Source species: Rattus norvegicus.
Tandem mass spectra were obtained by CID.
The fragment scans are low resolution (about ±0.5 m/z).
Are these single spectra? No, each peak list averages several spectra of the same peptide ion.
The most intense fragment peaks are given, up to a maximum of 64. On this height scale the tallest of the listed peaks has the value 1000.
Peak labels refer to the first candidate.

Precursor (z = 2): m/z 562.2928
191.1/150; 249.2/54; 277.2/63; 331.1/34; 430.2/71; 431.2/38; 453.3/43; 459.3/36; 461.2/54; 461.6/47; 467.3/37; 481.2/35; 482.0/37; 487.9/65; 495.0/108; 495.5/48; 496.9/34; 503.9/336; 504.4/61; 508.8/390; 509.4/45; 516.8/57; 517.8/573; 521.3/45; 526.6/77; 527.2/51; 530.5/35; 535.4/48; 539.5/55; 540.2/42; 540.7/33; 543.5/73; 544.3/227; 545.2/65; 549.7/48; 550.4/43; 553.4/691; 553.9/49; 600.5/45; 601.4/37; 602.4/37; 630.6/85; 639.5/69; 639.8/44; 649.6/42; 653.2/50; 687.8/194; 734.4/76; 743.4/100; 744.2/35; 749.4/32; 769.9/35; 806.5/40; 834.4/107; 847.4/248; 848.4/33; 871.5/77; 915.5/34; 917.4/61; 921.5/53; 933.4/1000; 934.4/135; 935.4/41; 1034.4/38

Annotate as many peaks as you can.
191.1: y2, 249.2: a2, 277.2: b2, 453.3: y4, 508.8: b9-H2O++, 517.8: b9++, 540.2: y5, 553.4: prec-H2O++, 734.4: y7, 834.4: b7, 847.4: y8, 848.4: y8 isotope, 915.5: b8-H2O, 933.4: b8, 934.4: b8 isotope

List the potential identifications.
LYLGHSYVTA
Confidence: 98%

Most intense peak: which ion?
m/z 933.4: b8, the first 8 residues (LYLGHSYV), charge 1+.

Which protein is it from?
Serotransferrin (Tf, P12346), residues 332 to 341.